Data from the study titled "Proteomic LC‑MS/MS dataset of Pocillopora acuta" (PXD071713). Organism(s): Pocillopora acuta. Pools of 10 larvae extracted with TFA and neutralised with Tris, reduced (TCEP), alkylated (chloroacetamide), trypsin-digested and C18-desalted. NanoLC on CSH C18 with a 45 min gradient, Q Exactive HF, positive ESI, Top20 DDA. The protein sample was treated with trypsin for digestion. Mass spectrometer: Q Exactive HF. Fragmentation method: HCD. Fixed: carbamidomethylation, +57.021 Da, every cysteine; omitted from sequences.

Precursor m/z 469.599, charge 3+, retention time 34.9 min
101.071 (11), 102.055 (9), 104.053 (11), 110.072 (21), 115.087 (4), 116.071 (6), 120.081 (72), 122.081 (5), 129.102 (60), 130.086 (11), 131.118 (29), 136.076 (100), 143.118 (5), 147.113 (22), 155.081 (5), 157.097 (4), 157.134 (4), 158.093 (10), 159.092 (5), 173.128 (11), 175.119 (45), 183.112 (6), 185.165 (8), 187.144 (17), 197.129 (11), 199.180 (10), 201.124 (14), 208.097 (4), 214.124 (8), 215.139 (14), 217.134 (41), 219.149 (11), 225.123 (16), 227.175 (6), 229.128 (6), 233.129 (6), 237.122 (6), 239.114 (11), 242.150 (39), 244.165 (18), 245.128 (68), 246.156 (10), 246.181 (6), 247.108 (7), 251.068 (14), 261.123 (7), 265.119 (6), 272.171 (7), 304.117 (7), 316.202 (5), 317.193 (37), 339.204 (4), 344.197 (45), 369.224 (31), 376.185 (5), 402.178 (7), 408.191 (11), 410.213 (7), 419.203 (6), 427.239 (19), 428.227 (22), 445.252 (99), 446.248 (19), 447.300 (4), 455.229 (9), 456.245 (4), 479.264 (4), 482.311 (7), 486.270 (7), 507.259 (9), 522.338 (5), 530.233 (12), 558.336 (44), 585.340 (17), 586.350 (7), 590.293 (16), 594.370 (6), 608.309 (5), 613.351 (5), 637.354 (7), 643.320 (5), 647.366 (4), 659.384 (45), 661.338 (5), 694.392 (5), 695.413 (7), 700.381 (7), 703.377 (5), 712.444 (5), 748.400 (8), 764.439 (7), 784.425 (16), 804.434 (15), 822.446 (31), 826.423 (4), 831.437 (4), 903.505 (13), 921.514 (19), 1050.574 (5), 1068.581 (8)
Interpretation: IQPFVYTIQAAR - 99%
Formula: C66H103N17O17
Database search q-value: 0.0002
Neutral mass: 1405.775 Da
Stretches of unproven order: I1-Q2
Fragment matches: 136.076 is imm Y, 445.252 is y_4, 120.081 is imm F, 245.128 is PF internal, 175.119 is y_1, 659.384 is y_6, 344.197 is PFV internal, 558.336 is y_5, 217.134 is PF-CO internal, 242.150 is b_2, 317.193 is y_3, 822.446 is y_7, 428.227 is y_4-NH3, 921.514 is y_8, 427.239 is y_4-H2O, 585.340 is b_5, 187.144 is TI-CO internal, 225.123 is b_2-NH3, 804.434 is y_7-H2O, 215.139 is TI internal, 903.505 is y_8-H2O, 101.071 is imm Q, 197.129 is TI-H2O internal, 246.156 is y_2, 158.093 is y_1-NH3, 507.259 is PFVY internal, 748.400 is b_6, 1068.581 is y_9, 486.270 is b_4, 247.108 is YT-H2O internal, 265.119 is YT internal, 229.128 is y_2-NH3, 237.122 is YT-CO internal, 1050.574 is y_9-H2O, 608.309 is PFVYT internal, 831.437 is b_7-H2O, 339.204 is b_3